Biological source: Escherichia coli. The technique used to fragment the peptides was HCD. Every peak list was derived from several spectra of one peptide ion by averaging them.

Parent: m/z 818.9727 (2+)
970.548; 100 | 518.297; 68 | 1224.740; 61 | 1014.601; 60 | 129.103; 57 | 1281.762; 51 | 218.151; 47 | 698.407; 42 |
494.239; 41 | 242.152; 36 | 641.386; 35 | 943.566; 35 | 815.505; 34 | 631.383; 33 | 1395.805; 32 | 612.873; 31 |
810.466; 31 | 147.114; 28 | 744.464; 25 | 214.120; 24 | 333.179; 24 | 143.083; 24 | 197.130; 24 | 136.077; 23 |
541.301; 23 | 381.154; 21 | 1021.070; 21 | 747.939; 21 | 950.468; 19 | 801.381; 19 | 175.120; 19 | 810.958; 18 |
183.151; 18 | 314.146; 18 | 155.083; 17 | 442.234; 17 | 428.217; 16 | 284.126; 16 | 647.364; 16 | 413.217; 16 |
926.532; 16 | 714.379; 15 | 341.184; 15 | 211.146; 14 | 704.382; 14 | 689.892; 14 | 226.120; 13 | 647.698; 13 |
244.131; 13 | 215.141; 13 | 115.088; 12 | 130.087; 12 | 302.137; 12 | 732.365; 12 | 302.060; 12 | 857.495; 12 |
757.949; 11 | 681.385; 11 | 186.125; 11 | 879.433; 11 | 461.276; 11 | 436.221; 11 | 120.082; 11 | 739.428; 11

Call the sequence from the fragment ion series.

The precursor sits at m/z 818.9727 with charge 2+, so the neutral mass is 1635.931 Da.

The y series goes from the C-terminus, and its starting value is water plus a proton (19.018):
y1 147.114: +128.096 = K
y2 218.151: +71.037 = A
y3 333.179: +115.028 = D
y4 461.276: +128.097 = K
y5 518.297: +57.021 = G
y6 631.383: +113.086 = L/I
y7 744.464: +113.081 = L/I
y8 815.505: +71.041 = A
y9 943.566: +128.061 = Q
y10 1014.601: +71.035 = A
y12 1224.740: +210.139 = a gap, perhaps L/I + P
y13 1281.762: +57.022 = G
y14 1395.805: +114.043 = N
Intact peptide (MH+) less the final y ion: 241.13 = a gap, perhaps L/I + Q

b series | from N-terminus | start H+ (1.007):
b2 143.083: +142.076 = tentatively A + A
b3 242.152: +99.069 = V
b5 413.217: +171.065 = a gap, perhaps G + N

Result: [142.076]VNG[210.139]AQALLGKDAK, incomplete where a mass is shown. Any L could be I.

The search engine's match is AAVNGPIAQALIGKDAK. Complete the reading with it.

AA accounts for the 142.076 gap (calc. 142.074).
PI accounts for the 210.139 gap (calc. 210.137).
The whole peptide comes to 1635.931 Da, against 1635.931 measured.

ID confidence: 0.99
Fragment annotation: {"y1": 147.114, "y2": 218.151, "y3": 333.179, "y4": 461.276, "y5": 518.297, "y6": 631.383, "y7": 744.464, "y8": 815.505, "y9": 943.566, "y10": 1014.601, "y12": 1224.740, "y12++": 612.873, "y13": 1281.762, "y13++": 641.386, "y14": 1395.805, "y14++": 698.407, "y15++": 747.939, "b2": 143.083, "b3": 242.152, "b5": 413.217, "y1-H2O": 129.103, "y1-NH3": 130.087, "y9-NH3": 926.532, "y14-NH3++": 689.892, "y15-NH3++": 739.428, "a2": 115.088, "p-NH3++": 810.466, "internal GP": 155.083, "internal PI-CO": 183.151, "internal GK": 186.125, "internal PI": 211.146, "internal VN": 214.120, "internal KD": 244.131, "p-NH3++ isotope": 810.958}